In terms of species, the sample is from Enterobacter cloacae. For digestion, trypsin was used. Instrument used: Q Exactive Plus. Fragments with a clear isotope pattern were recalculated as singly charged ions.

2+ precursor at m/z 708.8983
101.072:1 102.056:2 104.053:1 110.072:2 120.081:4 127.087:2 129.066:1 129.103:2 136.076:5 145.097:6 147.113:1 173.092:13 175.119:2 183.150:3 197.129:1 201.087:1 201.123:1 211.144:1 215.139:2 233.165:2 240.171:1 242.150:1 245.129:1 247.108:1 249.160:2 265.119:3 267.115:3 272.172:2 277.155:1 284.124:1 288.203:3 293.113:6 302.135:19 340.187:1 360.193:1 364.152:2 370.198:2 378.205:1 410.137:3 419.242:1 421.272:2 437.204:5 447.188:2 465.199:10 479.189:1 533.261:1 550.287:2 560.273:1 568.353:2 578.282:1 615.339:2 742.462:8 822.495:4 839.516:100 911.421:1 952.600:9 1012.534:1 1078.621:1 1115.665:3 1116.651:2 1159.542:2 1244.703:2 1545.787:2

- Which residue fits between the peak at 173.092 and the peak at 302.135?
  The match is glutamate (E): gap 129.043, residue mass 129.043.

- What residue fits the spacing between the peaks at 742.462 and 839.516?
  The match is proline (P): gap 97.054, residue mass 97.053.

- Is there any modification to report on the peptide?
  No modification to report.

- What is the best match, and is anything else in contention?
  TAEYIPPLLFPR (0.99)

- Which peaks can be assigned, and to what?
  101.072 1 unassigned
102.056 2 immonium E
104.053 1 unassigned
110.072 2 unassigned
120.081 4 immonium F
127.087 2 unassigned
129.066 1 unassigned
129.103 2 unassigned
136.076 5 immonium Y
145.097 6 a2
147.113 1 unassigned
173.092 13 b2
175.119 2 y1
183.150 3 int(IP-CO)
197.129 1 unassigned
201.087 1 int(AE)
201.123 1 unassigned
211.144 1 int(IP)
215.139 2 unassigned
233.165 2 unassigned
240.171 1 unassigned
242.150 1 unassigned
245.129 1 int(FP)
247.108 1 unassigned
249.160 2 int(YI-CO)
265.119 3 int(EY-CO)
267.115 3 unassigned
272.172 2 y2
277.155 1 int(YI)
284.124 1 b3-H2O
288.203 3 unassigned
293.113 6 int(EY)
302.135 19 b3
340.187 1 unassigned
360.193 1 unassigned
364.152 2 int(AEY)
370.198 2 unassigned
378.205 1 unassigned
410.137 3 unassigned
419.242 1 y3
421.272 2 unassigned
437.204 5 a4
447.188 2 b4-H2O
465.199 10 b4
479.189 1 unassigned
533.261 1 unassigned
550.287 2 a5
560.273 1 b5-H2O
568.353 2 int(PPLLF)
578.282 1 b5
615.339 2 unassigned
742.462 8 y6
822.495 4 y7-NH3
839.516 100 y7
911.421 1 unassigned
952.600 9 y8
1012.534 1 unassigned
1078.621 1 unassigned
1115.665 3 y9
1116.651 2 unassigned
1159.542 2 unassigned
1244.703 2 y10
1545.787 2 unassigned

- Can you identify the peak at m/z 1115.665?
  The ion observed at m/z 1115.665 is y9. It represents the last 9 residues (YIPPLLFPR), charge 1+.

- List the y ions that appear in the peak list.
  y1, y2, y3, y6, y7, y8, y9 and y10.

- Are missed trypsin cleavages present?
  The peptide contains none.